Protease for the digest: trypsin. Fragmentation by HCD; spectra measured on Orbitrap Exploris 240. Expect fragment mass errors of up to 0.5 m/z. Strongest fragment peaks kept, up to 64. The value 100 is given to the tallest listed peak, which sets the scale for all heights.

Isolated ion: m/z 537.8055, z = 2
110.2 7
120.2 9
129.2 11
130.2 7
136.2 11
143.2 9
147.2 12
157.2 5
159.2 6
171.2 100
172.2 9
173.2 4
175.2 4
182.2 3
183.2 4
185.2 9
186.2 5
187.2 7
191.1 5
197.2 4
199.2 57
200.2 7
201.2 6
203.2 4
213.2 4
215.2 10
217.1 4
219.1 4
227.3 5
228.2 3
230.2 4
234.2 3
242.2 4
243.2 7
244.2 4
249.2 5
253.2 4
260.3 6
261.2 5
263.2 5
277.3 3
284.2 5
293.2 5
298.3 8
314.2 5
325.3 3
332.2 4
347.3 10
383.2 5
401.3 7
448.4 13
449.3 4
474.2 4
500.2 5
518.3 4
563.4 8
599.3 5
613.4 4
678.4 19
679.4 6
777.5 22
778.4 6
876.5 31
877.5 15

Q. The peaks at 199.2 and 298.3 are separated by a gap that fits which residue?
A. The distance between the peaks is 99.1, which fits the residue mass of valine (V), 99.1.

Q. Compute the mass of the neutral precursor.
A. 1073.596 Da, where the mass equals 2 times (m/z − 1.00728).

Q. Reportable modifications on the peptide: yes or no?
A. No, nothing to report.

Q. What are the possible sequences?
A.
  VVVVDDTSIK [0.99]

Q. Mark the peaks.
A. {"129.2": "y1-H2O", "147.2": "y1", "171.2": "a2", "199.2": "b2", "242.2": "y2-H2O", "243.2": "y2-NH3", "260.3": "y2", "298.3": "b3", "347.3": "y3", "448.4": "y4", "449.3": "y4 isotope", "563.4": "y5", "678.4": "y6", "679.4": "y6 isotope", "777.5": "y7", "778.4": "y7 isotope", "876.5": "y8", "877.5": "y8 isotope"}

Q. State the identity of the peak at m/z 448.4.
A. m/z 448.4 is due to y4, that is, the last 4 residues (TSIK), charge 1+.

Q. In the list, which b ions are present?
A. b2 and b3.

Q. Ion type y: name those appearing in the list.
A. y1, y2, y3, y4, y5, y6, y7 and y8.